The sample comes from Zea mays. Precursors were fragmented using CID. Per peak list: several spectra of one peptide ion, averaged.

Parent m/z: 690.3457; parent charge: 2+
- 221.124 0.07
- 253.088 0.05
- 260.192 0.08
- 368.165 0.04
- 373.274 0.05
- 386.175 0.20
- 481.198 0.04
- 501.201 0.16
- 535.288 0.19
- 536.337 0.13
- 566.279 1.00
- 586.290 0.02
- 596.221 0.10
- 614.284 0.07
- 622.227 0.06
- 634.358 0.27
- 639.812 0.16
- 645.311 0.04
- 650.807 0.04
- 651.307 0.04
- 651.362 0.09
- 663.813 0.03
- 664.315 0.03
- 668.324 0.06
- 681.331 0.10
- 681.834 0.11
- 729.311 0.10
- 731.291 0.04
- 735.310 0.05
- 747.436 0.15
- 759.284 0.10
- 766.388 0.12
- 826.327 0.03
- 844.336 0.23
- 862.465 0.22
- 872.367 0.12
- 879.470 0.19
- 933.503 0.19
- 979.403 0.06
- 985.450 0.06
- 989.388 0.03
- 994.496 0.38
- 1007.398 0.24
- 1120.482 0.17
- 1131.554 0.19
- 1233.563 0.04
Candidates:
  TFHDLDDYLLK [99%]
Formula: C64H94N14O20
Calculated monoisotopic mass: 1378.6769 Da
Explained intensity: 70%
Peak assignments: 566.28 -> y9++; 994.50 -> y8+; 1007.40 -> b8+; 844.34 -> b7+; 386.18 -> b3+; 879.47 -> y7+; 1131.55 -> y9+; 1120.48 -> b9+; 639.81 -> y10++; 501.20 -> b4+; 536.34 -> y4+; 766.39 -> y6+; 681.83 -> precursor-H2O++ isotope; 681.33 -> precursor-H2O++; 729.31 -> b6+; 651.36 -> y5+; 260.19 -> y2+; 614.28 -> b5+; 221.12 -> a2+; 979.40 -> a8+; 253.09 -> internal HD; 373.27 -> y3+; 481.20 -> internal HDLD; 1233.56 -> b10+; 368.17 -> b3-H2O+; 826.33 -> b7-H2O+; 989.39 -> b8-H2O+; 586.29 -> a5+